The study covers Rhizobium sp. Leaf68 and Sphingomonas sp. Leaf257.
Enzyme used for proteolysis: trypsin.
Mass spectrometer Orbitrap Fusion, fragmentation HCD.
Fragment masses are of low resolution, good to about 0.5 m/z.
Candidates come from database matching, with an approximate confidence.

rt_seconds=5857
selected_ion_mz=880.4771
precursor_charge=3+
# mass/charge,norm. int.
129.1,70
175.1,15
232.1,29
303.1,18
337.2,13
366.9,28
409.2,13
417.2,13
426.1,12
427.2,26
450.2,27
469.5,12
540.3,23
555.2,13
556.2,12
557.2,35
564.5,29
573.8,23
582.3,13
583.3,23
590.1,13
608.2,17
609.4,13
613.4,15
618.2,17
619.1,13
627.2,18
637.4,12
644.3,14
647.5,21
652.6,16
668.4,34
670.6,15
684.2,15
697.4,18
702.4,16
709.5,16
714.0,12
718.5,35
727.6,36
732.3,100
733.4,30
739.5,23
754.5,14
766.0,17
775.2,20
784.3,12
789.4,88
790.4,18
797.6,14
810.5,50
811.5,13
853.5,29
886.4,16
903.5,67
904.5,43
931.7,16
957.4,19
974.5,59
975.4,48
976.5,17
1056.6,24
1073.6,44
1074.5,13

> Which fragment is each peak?
- y(1), 175.1
- y(2), 232.1
- y(3), 303.1
- y(7)^2+, 366.9
- y(4), 450.2
- y(13)^2+, 637.4
- b(14)^2+, 684.2
- b(7), 697.4
- b(15)-H2O^2+, 718.5
- b(15)^2+, 727.6
- y(7), 732.3
- y(7) M+1, 733.4
- b(16)-H2O^2+, 775.2
- b(16)^2+, 784.3
- y(8), 789.4
- y(8) M+1, 790.4
- b(8), 810.5
- b(8) M+1, 811.5
- y(9), 903.5
- y(9) M+1, 904.5
- y(10), 974.5
- y(11), 1073.6
- y(11) M+1, 1074.5

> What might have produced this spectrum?
AAKPTLDLPTSSALSIVANGPANFAGR (confidence 0.99)

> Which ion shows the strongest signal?
m/z 732.3 = y(7); the last 7 residues (PANFAGR), charge 1+.